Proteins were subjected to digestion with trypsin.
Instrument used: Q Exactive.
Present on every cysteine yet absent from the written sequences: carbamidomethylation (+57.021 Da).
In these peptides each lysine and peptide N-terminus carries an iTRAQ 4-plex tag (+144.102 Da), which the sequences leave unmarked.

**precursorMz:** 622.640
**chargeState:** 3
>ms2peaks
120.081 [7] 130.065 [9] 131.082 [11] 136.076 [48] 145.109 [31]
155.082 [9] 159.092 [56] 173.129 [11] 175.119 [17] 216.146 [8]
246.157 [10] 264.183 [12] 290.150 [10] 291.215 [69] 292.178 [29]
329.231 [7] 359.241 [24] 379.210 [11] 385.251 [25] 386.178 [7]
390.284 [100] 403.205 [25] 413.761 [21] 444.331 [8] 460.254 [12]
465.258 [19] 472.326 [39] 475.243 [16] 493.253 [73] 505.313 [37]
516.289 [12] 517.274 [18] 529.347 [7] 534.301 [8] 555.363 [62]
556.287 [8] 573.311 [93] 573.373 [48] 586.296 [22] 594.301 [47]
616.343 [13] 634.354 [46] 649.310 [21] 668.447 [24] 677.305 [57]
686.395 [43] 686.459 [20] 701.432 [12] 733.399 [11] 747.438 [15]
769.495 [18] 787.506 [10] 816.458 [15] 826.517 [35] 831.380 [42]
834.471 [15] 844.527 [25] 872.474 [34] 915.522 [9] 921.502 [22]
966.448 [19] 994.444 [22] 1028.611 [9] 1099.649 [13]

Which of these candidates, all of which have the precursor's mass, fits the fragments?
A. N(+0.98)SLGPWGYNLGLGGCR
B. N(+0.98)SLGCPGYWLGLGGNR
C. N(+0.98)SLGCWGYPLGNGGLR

Chosen: B (N(+0.98)SLGCPGYWLGLGGNR). b and y ions matched in the spectrum: 3 for A, 11 for B and 7 for C.

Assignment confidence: high, 98%
Marked peaks:
- immonium Y, 136.08
- cleaved tag, 145.11
- immonium W, 159.09
- y1+, 175.12
- y4-NH3+, 386.18
- y4+, 403.21
- b3+, 460.25
- y5+, 516.29
- b4+, 517.27
- y6-NH3+, 556.29
- y6+, 573.31
- a5+, 649.31
- b5+, 677.31
- y7+, 686.40
- b7+, 831.38
- y8+, 872.47
- a8+, 966.45
- b8+, 994.44